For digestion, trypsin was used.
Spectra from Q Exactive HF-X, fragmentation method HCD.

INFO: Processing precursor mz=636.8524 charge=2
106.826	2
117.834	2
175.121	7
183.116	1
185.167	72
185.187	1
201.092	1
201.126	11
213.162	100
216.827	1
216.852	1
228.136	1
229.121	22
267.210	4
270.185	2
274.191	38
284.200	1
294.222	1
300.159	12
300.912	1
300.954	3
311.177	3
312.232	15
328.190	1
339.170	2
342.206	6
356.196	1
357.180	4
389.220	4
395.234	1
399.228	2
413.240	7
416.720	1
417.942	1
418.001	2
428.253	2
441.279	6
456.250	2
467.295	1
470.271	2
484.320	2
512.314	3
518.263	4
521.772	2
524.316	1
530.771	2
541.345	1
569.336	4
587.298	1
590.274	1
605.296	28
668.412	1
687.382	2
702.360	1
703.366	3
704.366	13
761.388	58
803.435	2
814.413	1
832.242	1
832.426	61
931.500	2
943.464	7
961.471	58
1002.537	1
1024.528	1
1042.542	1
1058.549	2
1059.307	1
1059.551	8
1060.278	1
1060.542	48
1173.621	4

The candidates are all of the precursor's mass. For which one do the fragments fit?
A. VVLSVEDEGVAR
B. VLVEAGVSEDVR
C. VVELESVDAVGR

(B)
The matched b and y ions number 5 for A, 17 for B and 7 for C.

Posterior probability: 99%
Explained peaks:
y1 175.121
y2 274.191
y3 389.220
y4 518.263
y5 605.296
y6 704.366
y7 761.388
y8 832.426
y8 2+ 416.720
y9 961.471
y10 1060.542
y10 2+ 530.771
y11 1173.621
b2 213.162
b3 312.232
b4 441.279
b5 512.314
b6 569.336
b7 668.412
y8-H2O 814.413
y9-H2O 943.464
y10-H2O 2+ 521.772
b3-H2O 294.222
a2 185.167
a5 484.320
a6 541.345
internal VE-CO 201.126
internal AGV 228.136
internal VE 229.121
internal VEA 300.159
internal LVE 342.206
internal VEAG 357.180